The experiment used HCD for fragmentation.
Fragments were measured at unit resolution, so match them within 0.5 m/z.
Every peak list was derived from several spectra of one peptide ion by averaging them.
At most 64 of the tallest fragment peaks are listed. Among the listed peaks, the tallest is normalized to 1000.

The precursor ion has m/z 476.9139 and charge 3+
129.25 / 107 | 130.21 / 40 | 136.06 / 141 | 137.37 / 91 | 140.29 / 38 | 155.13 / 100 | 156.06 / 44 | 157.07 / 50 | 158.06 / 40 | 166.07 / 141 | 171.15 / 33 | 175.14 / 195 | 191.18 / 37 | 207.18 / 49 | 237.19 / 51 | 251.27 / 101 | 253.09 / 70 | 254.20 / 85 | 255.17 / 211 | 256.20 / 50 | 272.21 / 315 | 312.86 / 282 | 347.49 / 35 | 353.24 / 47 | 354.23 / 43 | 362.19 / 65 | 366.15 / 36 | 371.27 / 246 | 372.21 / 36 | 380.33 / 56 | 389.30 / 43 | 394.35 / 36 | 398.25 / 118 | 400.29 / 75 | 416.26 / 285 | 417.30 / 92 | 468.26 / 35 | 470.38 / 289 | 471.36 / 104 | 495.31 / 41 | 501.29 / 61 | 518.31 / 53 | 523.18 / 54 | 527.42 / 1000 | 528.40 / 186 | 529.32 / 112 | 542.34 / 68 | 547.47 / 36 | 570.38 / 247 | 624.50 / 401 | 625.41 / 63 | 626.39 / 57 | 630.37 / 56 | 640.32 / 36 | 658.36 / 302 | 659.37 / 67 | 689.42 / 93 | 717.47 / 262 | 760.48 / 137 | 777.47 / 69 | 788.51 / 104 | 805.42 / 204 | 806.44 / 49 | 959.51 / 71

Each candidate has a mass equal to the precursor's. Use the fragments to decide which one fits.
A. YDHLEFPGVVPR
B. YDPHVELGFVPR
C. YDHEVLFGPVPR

A - YDHLEFPGVVPR. Matching the b and y ions to the spectrum gives 12 for A, 6 for B and 6 for C.

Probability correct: 99%
Peak assignments:
136.06  imm. Y
175.14  y(1)
254.20  y(2)-H2O
255.17  y(2)-NH3
272.21  y(2)
312.86  y(6) 2+
371.27  y(3)
372.21  y(3) isotope
398.25  b(3)-H2O
416.26  b(3)
417.30  b(3) isotope
470.38  y(4)
471.36  y(4) isotope
501.29  a(4)
527.42  y(5)
528.40  y(5) isotope
570.38  b(10)-H2O 2+
624.50  y(6)
625.41  y(6) isotope
630.37  a(5)
640.32  b(5)-H2O
658.36  b(5)
659.37  b(5) isotope
805.42  b(6)
806.44  b(6) isotope
959.51  b(8)